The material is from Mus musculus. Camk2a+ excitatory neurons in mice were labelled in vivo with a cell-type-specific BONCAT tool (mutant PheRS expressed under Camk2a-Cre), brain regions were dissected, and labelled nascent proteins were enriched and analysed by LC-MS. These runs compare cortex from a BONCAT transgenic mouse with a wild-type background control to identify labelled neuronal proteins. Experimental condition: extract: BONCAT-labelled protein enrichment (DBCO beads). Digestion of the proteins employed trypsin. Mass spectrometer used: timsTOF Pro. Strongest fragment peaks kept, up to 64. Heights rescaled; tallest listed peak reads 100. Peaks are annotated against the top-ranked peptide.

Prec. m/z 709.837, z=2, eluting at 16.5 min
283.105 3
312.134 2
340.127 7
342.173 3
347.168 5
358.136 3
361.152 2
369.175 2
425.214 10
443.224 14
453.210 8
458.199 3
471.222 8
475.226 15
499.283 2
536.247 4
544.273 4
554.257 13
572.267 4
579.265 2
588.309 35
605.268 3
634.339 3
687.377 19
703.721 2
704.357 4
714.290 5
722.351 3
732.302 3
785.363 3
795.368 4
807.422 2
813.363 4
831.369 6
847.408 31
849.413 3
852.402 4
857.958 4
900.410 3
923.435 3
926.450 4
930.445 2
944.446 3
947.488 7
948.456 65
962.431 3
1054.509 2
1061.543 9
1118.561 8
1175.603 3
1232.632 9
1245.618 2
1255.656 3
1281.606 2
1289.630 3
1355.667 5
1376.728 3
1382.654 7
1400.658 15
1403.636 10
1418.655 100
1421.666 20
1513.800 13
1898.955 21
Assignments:
- 347.168: y3
- 475.226: y4
- 588.309: y5
- 687.377: y6
- 847.408: y7
- 948.456: y8
- 1061.543: y9
- 1118.561: y10
- 1289.630: y13
- 358.136: b5
- 471.222: b6
- 572.267: b7
- 732.302: b8
- 831.369: b9
- 944.446: b10
- 458.199: y4-17
- 930.445: y8-18
- 283.105: b4-18
- 340.127: b5-18
- 453.210: b6-18
- 554.257: b7-18
- 714.290: b8-18
- 813.363: b9-18
- 926.450: b10-18
- 1054.509: b11-18
- 443.224: a6
- 544.273: a7
- 361.152: int TC[Carbamidomethyl]V
Best match: EGGGGITC[Carbamidomethyl]VLQDGR (prob. 0.99)
Modified residues: carbamidomethylation on C8 | Molecular formula: C56H95N19O22S | Calculated monoisotopic mass: 1417.6620 Da | Bonds covered: 9 of 13 | Protein match: Oxygen-dependent coproporphyrinogen-III oxidase, mitochondrial (Cpox, P36552) | Residues: 174-187 | Organism: Mus musculus | Measured neutral mass: 1417.659 Da | Residues the ladder does not order: D12-R14